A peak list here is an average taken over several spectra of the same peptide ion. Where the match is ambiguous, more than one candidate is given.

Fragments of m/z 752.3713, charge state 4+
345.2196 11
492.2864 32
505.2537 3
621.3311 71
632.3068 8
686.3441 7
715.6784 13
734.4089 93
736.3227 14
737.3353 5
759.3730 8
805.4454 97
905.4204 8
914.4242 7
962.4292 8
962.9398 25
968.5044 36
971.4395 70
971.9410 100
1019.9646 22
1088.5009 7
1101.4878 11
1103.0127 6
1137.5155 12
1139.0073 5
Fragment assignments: 345.2196 (y3), 492.2864 (y4), 621.3311 (y5), 734.4089 (y6), 805.4454 (y7), 968.5044 (y8), 686.3441 (b12++), 971.4395 (b16++), 1019.9646 (b17++), 1101.4878 (b18++), 1088.5009 (y18-H2O++), 905.4204 (b15-NH3++), 962.4292 (b16-H2O++), 971.9410 (b16++ isotope)
Candidate: ELDILQTVHHNAYYEDPYALEFGIR
ID confidence: 90%
PTMs: none
Formula: C138H200N34O42
Calculated mass: 3005.4559 Da
Explained intensity: 84%
Backbone bonds with an ion: 8 of 24
Residues the ladder does not order: E1-A12, Y13-D16, G23-R25

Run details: The sample was prepared from Zea mays. For these spectra the fragmentation method was CID.